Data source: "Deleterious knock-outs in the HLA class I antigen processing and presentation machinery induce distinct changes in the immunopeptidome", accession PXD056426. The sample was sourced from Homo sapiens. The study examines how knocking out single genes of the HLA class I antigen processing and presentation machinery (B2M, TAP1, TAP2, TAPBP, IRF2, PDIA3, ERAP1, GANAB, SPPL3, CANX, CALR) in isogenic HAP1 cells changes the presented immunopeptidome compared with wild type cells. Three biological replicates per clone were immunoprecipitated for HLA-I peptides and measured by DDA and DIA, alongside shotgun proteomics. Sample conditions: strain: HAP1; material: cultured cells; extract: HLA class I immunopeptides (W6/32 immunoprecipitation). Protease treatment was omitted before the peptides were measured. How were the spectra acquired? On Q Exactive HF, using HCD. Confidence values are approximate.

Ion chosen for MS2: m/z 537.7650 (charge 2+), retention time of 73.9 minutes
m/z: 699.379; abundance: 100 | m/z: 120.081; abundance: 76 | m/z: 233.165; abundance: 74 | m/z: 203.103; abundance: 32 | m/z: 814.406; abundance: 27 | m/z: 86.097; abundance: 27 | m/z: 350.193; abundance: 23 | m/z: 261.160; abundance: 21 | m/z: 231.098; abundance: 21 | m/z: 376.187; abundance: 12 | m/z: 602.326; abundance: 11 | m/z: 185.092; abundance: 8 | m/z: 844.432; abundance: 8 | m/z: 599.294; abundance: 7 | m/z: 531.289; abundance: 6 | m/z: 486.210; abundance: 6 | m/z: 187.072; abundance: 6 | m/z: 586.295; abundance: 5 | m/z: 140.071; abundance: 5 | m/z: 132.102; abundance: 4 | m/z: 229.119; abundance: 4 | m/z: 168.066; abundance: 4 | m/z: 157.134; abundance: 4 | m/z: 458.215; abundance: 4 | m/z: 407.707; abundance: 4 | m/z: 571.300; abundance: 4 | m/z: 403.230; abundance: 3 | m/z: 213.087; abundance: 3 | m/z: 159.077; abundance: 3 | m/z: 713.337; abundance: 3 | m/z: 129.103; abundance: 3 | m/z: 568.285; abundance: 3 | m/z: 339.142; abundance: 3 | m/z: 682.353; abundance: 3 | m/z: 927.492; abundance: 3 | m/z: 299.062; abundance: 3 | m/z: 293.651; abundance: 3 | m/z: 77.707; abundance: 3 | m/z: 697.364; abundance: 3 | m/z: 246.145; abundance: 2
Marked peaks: immonium F 120.08 | a2 203.10 | immonium L/I 86.10 | b2 231.10 | y7 844.43 | internal-FSNH 486.21 | y1 132.10 | y2-NH3 229.12 | b2-H2O 213.09 | internal-SNH 339.14 | y6 697.36 | y2 246.15
Proposed peptide: TEFSNHINL - high, 99%
Modifications: none
Mass error: +1.2 ppm
Bonds covered: 4 of 8
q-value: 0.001